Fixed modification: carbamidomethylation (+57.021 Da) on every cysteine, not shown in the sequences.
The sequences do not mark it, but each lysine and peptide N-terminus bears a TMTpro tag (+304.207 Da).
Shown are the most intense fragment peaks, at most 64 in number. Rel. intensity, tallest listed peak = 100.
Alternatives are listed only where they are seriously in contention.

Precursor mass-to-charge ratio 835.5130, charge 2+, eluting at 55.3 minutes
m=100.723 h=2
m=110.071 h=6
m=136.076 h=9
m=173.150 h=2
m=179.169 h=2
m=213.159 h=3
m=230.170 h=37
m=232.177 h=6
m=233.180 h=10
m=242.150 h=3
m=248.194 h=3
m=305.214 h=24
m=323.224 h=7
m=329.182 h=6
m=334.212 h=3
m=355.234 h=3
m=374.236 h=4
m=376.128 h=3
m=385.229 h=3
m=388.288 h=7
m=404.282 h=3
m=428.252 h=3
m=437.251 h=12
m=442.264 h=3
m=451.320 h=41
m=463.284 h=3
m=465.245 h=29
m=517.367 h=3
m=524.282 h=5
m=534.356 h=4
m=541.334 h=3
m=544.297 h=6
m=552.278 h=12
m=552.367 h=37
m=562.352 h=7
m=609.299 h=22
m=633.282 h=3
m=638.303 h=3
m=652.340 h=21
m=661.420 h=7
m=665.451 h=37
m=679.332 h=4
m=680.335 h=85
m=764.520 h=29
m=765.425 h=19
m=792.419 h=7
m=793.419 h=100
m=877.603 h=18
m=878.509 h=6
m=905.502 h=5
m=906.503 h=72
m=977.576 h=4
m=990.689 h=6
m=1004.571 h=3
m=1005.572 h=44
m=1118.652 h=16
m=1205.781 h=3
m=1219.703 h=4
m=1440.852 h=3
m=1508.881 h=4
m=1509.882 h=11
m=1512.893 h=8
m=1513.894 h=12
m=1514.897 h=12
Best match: CSGAIIVLTK, probability 99%
Chemical formula: C62[13C]14H134N14[15N]4O20S; Calculated mass: 1669.0094 Da; Mass error: +1.2 ppm; Intensity explained: 75%; From protein: Pyruvate kinase PKM (PKM, P14618); Location: 424-433; Taxon: Homo sapiens; Observed mass: 1669.011 Da
Annotation:
- y1, 451.320
- y2, 552.367
- y3, 665.451
- y4, 764.520
- y5, 877.603
- y6, 990.689
- y9, 1205.781
- b1, 465.245
- b2, 552.278
- b3, 609.299
- b4, 680.335
- b5, 793.419
- b6, 906.503
- b7, 1005.572
- b8, 1118.652
- b9, 1219.703
- y2-18, 534.356
- a1, 437.251
- a2, 524.282
- a4, 652.340
- a5, 765.425
- a6, 878.509
- a7, 977.576
- int(IV), 213.159
- int(GAI), 242.150
- int(SGAI), 329.182
- int(GAII), 355.234
- whole tag, 305.214

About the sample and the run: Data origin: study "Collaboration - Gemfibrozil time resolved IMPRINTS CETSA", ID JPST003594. Source organism: Homo sapiens. Experimental condition: strain: PC3; fraction: 18. Proteolysis was carried out with trypsin. MS2 spectra: HCD, acquired on Q Exactive.